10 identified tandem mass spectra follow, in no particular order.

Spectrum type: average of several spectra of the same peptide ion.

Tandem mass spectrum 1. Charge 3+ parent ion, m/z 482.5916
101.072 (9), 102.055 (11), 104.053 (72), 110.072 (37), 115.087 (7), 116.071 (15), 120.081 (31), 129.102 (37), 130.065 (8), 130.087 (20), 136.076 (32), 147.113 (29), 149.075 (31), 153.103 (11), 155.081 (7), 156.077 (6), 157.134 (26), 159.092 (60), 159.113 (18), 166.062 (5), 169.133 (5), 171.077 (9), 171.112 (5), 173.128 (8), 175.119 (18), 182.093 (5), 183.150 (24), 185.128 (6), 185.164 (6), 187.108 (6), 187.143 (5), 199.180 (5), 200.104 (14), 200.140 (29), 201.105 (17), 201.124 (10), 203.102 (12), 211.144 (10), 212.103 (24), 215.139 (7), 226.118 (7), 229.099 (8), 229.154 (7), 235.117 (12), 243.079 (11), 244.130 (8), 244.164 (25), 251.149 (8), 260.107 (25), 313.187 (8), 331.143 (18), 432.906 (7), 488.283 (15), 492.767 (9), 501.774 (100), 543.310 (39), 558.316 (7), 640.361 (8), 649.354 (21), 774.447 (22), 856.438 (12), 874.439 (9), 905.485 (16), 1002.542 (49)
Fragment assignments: 147.113 = y1+ +K, 774.447 = y7+, 905.485 = y8+ +M, 1002.542 = y9+ +P, 501.774 = y9++, 558.316 = y10++ +I, 260.107 = b2+ +MQ, 331.143 = b3+ +A, 129.102 = y1-H2O+, 130.087 = y1-NH3+, 492.767 = y9-H2O++, 649.354 = y12-NH3++, 243.079 = b2-NH3+, 313.187 = int. QAI, 101.072 = imm. Q, 102.055 = imm. E, 104.053 = imm. M
Potential peptides:
- MQAIPMTLRGAEK (99%)
Modified residues: none | Share of listed intensity explained: 40%

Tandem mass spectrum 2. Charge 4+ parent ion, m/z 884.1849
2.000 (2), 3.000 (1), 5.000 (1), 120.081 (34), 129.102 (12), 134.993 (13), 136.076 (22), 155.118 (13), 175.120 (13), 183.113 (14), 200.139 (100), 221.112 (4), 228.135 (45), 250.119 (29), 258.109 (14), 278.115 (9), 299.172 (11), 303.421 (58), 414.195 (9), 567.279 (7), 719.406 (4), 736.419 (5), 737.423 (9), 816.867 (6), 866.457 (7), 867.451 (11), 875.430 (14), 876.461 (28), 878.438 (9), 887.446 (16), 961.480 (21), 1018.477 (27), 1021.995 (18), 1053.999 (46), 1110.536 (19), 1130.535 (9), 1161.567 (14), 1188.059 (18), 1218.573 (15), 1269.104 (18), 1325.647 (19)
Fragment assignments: 175.120 = y1+ +R, 887.446 = y15++, 1018.477 = y17++ +DM[+15.9949], 1053.999 = y18++ +A, 1110.536 = y19++ +I, 1218.573 = y21++ +DT, 1269.104 = y22++ +T, 1325.647 = y23++ +L, 228.135 = b2+ +NI, 299.172 = b3+ +A, 414.195 = b4+ +D, 878.438 = y15-H2O++, 1021.995 = y18-CH4SO++, 567.279 = b6-NH3+, 200.139 = a2+, 258.109 = int. ADA, 120.081 = imm. F
Potential peptides:
- NIADAVNSVLTDTIADM[+15.9949]SQDTSIHEFIKQNAR (90%)
Modified residues: oxidation on M17 | Share of listed intensity explained: 56%

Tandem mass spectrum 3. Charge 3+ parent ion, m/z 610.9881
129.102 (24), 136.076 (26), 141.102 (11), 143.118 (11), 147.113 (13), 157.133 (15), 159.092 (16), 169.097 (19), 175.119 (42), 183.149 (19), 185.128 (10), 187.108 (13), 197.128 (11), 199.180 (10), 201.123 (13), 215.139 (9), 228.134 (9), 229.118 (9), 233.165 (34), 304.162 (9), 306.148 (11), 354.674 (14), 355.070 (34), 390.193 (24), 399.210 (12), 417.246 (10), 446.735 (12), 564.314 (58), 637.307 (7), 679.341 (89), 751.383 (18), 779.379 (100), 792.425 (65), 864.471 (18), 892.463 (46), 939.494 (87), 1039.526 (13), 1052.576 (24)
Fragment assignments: 175.119 = y1+ +R, 304.162 = y2+ +E, 417.246 = y3+ +L, 564.314 = y4+ +F, 679.341 = y5+ +D, 792.425 = y6+ +L, 939.494 = y7+ +F, 1052.576 = y8+ +I, 399.210 = b3+ +NRQ, 306.148 = b5++ +PD, 354.674 = b6++ +P, 779.379 = b7+ +A, 390.193 = b7++, 892.463 = b8+ +I, 446.735 = b8++, 1039.526 = b9+ +F, 751.383 = a7+, 864.471 = a8+, 141.102 = int. PA-CO, 157.133 = int. AI-CO, 169.097 = int. PA, 185.128 = int. AI, 201.123 = int. LD-CO, 229.118 = int. LD
Potential peptides:
- NRQPDPAIFLDFLER (99%)
Modified residues: none | Share of listed intensity explained: 76%

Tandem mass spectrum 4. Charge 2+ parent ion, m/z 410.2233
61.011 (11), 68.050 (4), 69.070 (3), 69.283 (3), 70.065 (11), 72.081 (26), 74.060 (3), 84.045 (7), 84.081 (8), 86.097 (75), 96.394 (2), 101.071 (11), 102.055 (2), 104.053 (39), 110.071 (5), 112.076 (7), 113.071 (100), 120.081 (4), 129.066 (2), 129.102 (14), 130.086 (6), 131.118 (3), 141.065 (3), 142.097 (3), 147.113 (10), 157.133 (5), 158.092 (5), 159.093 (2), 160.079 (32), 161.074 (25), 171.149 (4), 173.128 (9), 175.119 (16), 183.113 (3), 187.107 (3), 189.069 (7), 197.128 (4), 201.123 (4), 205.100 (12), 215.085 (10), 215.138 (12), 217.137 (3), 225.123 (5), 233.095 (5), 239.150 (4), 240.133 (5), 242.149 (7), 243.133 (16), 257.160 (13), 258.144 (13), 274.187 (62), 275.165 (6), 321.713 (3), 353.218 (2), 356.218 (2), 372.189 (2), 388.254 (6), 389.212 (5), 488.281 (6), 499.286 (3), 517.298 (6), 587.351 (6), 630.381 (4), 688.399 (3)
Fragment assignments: 175.119 = y1+ +R, 274.187 = y2+ +V, 389.212 = y3+ +D, 488.281 = y4+ +V, 587.351 = y5+ +V, 688.399 = y6+ +T, 233.095 = b2+ +MT, 158.092 = y1-NH3+, 257.160 = y2-NH3+, 372.189 = y3-NH3+, 215.085 = b2-H2O+, 205.100 = a2+, 72.081 = imm. V, 74.060 = imm. T, 104.053 = imm. M
Potential peptides:
- MTVVDVR (99%)
Modified residues: none | Share of listed intensity explained: 30%

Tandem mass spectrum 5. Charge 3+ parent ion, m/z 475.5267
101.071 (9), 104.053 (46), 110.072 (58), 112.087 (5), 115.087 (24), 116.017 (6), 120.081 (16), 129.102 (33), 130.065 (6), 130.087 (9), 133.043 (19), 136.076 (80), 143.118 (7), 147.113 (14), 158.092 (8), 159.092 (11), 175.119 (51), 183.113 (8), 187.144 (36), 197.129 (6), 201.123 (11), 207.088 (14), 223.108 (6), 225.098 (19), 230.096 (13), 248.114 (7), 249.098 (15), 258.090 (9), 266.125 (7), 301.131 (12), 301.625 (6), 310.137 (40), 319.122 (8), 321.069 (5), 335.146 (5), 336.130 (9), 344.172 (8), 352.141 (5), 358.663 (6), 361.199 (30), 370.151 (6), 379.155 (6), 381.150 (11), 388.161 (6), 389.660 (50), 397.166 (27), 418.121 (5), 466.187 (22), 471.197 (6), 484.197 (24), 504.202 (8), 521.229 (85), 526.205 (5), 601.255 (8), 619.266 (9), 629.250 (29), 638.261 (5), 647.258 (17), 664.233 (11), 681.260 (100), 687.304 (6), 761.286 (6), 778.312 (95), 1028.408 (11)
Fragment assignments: 175.119 = y1+ +R, 361.199 = y2+ +W, 521.229 = y3+ +C[+57.0215], 681.260 = y4+ +C[+57.0215], 778.312 = y5+ +P, 389.660 = y5++, 1028.408 = y7+ +SY, 397.166 = b3+ +MQH, 484.197 = b4+ +S, 647.258 = b5+ +Y, 158.092 = y1-NH3+, 344.172 = y2-NH3+, 504.202 = y3-NH3+, 664.233 = y4-NH3+, 761.286 = y5-NH3+, 381.150 = y5-NH3++, 638.261 = y9-H2O++, 379.155 = b3-H2O+, 466.187 = b4-H2O+, 629.250 = b5-H2O+, 619.266 = a5+, 207.088 = int. HS-H2O, 225.098 = int. HS, 230.096 = int. PC[+57.0215]-CO, 258.090 = int. PC[+57.0215], 266.125 = int. QH, 321.069 = int. C[+57.0215]C[+57.0215], 370.151 = int. HSY-H2O, 388.161 = int. HSY, 418.121 = int. PC[+57.0215]C[+57.0215], 101.071 = imm. Q, 104.053 = imm. M, 110.072 = imm. H, 112.087 = imm. R-NH3, 133.043 = imm. C(cam), 136.076 = imm. Y, 159.092 = imm. W
Potential peptides:
- MQHSYPC[+57.0215]C[+57.0215]WR (99%)
Modified residues: carbamidomethylation on C7 and carbamidomethylation on C8 | Share of listed intensity explained: 74%

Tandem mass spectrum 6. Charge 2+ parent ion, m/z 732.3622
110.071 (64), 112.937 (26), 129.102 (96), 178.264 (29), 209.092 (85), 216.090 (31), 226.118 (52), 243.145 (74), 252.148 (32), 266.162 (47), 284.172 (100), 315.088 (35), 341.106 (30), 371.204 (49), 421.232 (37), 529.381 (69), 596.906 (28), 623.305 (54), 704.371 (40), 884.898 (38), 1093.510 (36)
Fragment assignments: 284.172 = y2+ +HK, 421.232 = y3+ +H, 623.305 = y5+ +AM, 1093.510 = y9+, 243.145 = b2+ +NK, 371.204 = b3+ +Q, 129.102 = y1-H2O+, 266.162 = y2-H2O+, 226.118 = b2-NH3+, 110.071 = imm. H
Potential peptides:
- NKQNDLQAMHHK (90%)
Modified residues: none | Share of listed intensity explained: 58%

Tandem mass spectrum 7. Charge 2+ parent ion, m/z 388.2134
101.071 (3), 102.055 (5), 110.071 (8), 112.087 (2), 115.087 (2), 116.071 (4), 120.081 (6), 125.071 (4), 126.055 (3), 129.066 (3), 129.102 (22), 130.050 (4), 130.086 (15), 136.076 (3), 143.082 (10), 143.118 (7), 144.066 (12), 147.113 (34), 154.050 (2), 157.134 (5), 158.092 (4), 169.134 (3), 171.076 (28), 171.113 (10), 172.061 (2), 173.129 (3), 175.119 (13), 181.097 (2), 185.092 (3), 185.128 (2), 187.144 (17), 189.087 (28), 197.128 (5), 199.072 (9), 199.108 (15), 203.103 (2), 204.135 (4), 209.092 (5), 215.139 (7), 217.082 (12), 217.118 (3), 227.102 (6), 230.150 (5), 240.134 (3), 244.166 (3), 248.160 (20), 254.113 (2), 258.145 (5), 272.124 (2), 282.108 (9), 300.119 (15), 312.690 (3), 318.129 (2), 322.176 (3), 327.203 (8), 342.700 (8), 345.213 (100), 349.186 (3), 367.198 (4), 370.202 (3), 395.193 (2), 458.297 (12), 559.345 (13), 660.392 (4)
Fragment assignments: 147.113 = y1+ +K, 248.160 = y2+ +T, 345.213 = y3+ +P, 458.297 = y4+ +I, 559.345 = y5+ +T, 660.392 = y6+ +T, 217.082 = b2+ +N[+0.9840]T, 318.129 = b3+ +T, 129.102 = y1-H2O+, 130.086 = y1-NH3+, 230.150 = y2-H2O+, 327.203 = y3-H2O+, 199.072 = b2-H2O+, 300.119 = b3-H2O+, 189.087 = a2+, 171.113 = int. PT-CO, 181.097 = int. PT-H2O, 185.092 = int. TT-H2O, 187.144 = int. TI-CO, 197.128 = int. TI-H2O, 199.108 = int. PT, 203.103 = int. TT, 215.139 = int. TI
Potential peptides:
- N[+0.9840]TTIPTK (99%)
Modified residues: deamidation on N1 | Share of listed intensity explained: 63%

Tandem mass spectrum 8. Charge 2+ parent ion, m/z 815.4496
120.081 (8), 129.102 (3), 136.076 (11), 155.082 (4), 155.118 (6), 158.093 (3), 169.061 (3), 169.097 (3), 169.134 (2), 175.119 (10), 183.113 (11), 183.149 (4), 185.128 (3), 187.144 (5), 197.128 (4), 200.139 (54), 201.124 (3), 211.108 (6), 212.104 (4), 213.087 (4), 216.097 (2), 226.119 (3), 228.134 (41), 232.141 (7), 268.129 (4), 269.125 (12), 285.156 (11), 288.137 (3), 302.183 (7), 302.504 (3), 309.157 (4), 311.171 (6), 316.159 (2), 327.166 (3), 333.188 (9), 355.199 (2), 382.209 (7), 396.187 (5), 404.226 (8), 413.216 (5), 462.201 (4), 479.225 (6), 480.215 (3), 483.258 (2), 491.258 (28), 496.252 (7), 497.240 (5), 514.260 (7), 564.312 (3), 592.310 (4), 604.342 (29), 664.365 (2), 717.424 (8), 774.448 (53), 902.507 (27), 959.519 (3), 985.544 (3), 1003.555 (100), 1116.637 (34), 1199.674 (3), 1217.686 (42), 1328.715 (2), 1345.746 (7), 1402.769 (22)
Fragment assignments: 175.119 = y1+ +R, 232.141 = y2+ +G, 333.188 = y3+ +T, 404.226 = y4+ +A, 491.258 = y5+ +S, 604.342 = y6+ +I, 717.424 = y7+ +I, 774.448 = y8+ +G, 902.507 = y9+ +Q, 1003.555 = y10+ +T, 1116.637 = y11+ +I, 1217.686 = y12+ +T, 1345.746 = y13+ +Q, 1402.769 = y14+ +G, 228.134 = b2+ +NL, 285.156 = b3+ +G, 413.216 = b4+ +Q, 514.260 = b5+ +T, 158.093 = y1-NH3+, 316.159 = y3-NH3+, 985.544 = y10-H2O+, 1199.674 = y12-H2O+, 1328.715 = y13-NH3+, 664.365 = y13-H2O++, 211.108 = b2-NH3+, 268.129 = b3-NH3+, 396.187 = b4-NH3+, 496.252 = b5-H2O+, 497.240 = b5-NH3+, 200.139 = a2+, 183.113 = int. IS-H2O, 201.124 = int. IS
Potential peptides:
- NLGQTITQGIISATGR (99%)
Modified residues: none | Share of listed intensity explained: 80%

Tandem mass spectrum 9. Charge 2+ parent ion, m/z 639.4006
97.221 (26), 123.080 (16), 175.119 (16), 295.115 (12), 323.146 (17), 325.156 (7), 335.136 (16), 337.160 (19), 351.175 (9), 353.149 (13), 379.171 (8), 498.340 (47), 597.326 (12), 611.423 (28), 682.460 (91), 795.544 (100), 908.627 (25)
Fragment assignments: 175.119 = y1+ +R, 498.340 = y4+ +PLL, 611.423 = y5+ +I, 682.460 = y6+ +A, 795.544 = y7+ +L, 908.627 = y8+ +L, 353.149 = b4-NH3+
Potential peptides:
- NGPTLLAIPLLR (99%)
Modified residues: none | Share of listed intensity explained: 70%

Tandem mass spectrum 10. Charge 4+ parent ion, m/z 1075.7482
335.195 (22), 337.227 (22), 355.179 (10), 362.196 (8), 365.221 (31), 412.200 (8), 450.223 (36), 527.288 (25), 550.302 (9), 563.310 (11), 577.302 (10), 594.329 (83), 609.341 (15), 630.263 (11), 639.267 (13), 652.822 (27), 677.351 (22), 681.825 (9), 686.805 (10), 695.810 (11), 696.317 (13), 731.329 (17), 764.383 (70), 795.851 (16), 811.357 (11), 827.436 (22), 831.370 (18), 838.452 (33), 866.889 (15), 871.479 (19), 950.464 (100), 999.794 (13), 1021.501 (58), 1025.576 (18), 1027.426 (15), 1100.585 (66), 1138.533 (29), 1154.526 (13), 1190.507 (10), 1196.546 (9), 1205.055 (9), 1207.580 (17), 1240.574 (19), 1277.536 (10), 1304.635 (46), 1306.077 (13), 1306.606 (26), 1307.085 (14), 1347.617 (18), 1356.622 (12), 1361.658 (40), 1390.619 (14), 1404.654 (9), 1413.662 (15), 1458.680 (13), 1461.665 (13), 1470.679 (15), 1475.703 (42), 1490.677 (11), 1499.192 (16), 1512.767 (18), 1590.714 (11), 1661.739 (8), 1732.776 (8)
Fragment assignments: 335.195 = y3+ +TSK, 450.223 = y4+ +D, 563.310 = y5+ +I, 677.351 = y6+ +N, 764.383 = y7+ +S, 950.464 = y8+ +W, 1021.501 = y9+ +A, 1207.580 = y10+ +W, 1304.635 = y11+ +P, 652.822 = y11++, 1361.658 = y12+ +G, 1475.703 = y13+ +N, 811.357 = b7+, 1027.426 = b9+ +TD, 1190.507 = b10+ +Y, 1277.536 = b11+ +S, 639.267 = b11++, 1390.619 = b12+ +I, 695.810 = b12++, 1461.665 = b13+ +A, 731.329 = b13++, 795.851 = b14++ +E, 1661.739 = b15+ +A, 831.370 = b15++, 1732.776 = b16+ +A, 866.889 = b16++, 1154.526 = b21++, 1205.055 = b22++ +T, 1240.574 = b23++ +A, 1356.622 = b25++ +MT, 1458.680 = y13-NH3+, 362.196 = b3-H2O+, 630.263 = b11-H2O++, 686.805 = b12-H2O++, 1196.546 = b22-NH3++, 1347.617 = b25-H2O++, 1404.654 = b26-NH3++, 355.179 = int. PWA, 412.200 = int. GPWA, 696.317 = b12++ iso1
Potential peptides:
- NKHMNADTDYSIAEAAFNKGETAMTINGPWAWSNIDTSK (99%)
Modified residues: none | Share of listed intensity explained: 61%

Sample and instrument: Sample: Escherichia coli. Peptide fragmentation: HCD.